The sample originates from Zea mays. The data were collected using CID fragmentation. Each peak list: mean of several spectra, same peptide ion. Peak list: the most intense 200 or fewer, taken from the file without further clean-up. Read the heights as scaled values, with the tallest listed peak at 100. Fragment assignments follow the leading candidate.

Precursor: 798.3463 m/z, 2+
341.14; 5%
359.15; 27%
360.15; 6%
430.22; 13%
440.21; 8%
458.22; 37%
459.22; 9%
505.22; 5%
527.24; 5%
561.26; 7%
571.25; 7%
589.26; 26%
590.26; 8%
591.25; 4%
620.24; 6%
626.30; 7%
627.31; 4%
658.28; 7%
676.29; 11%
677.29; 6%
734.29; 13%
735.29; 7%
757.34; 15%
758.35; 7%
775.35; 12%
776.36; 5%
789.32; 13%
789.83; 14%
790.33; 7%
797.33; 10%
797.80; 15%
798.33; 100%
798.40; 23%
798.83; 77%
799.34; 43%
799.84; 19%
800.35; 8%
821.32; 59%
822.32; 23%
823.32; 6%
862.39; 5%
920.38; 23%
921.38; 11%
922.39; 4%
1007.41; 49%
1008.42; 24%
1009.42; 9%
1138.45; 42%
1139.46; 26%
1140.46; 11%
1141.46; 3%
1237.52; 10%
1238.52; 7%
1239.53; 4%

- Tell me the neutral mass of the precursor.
  Evaluating 2 × (m/z − 1.00728) gives 1594.678 Da.

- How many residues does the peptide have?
  15 residues in total.

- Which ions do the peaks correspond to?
  341.14 b4-H2O
359.15 b4
360.15 internal-EVM
430.22 a5
440.21 b5-H2O
458.22 b5
459.22 b5 iso1
505.22 y4
561.26 a6
571.25 b6-H2O
589.26 b6
590.26 b6 iso1
591.25 b6 iso2
620.24 y5
658.28 b7-H2O
676.29 b7
677.29 b7 iso1
734.29 y6
735.29 y6 iso1
757.34 b8-H2O
758.35 b8-H2O iso1
775.35 b8
776.36 b8 iso1
789.32 precursor-H2O++
789.83 precursor-H2O++ iso1
790.33 precursor-H2O++ iso2
798.33 precursor++
798.83 precursor++ iso1
799.34 precursor++ iso2
799.84 precursor++ iso3
821.32 y7
822.32 y7 iso1
823.32 y7 iso2
862.39 b9
920.38 y8
921.38 y8 iso1
922.39 y8 iso2
1007.41 y9
1008.42 y9 iso1
1009.42 y9 iso2
1138.45 y10
1139.46 y10 iso1
1140.46 y10 iso2
1141.46 y10 iso3
1237.52 y11
1238.52 y11 iso1
1239.53 y11 iso2

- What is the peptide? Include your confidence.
  TGAEVMSVSNDDENK
Confidence in the match: 0.99
Could also be: none in contention

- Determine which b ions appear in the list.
  b4, b5, b6, b7, b8 and b9.

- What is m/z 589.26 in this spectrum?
  m/z 589.26 is identified as b6, representing the first 6 residues (TGAEVM), charge 1+.

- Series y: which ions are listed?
  y4, y5, y6, y7, y8, y9, y10 and y11.